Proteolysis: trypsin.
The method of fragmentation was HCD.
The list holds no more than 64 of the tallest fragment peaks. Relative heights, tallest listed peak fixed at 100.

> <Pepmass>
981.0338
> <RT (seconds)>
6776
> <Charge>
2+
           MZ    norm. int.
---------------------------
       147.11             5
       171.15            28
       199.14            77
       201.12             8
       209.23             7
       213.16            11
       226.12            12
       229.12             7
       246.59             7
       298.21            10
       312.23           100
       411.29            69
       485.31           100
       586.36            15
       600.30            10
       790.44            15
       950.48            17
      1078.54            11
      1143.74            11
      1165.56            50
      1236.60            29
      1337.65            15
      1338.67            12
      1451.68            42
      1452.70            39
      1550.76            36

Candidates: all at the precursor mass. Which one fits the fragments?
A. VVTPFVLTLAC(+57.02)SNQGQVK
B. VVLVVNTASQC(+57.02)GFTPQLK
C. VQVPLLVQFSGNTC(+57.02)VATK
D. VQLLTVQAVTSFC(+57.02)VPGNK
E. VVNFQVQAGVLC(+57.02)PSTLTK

(B)
b and y ions matched: 2 for A, 14 for B, 1 for C, 1 for D and 2 for E.

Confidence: 99%
Assigned peaks:
  312.23 b3
  485.31 y4
  199.14 b2
  411.29 b4
  1165.56 y10
  1451.68 y13
  1550.76 y14
  1236.60 y11
  171.15 a2
  950.48 y8
  586.36 y5
  1337.65 y12
  790.44 y7
  226.12 int(PQ)
  213.16 int(VL)
  1078.54 y9
  147.11 y1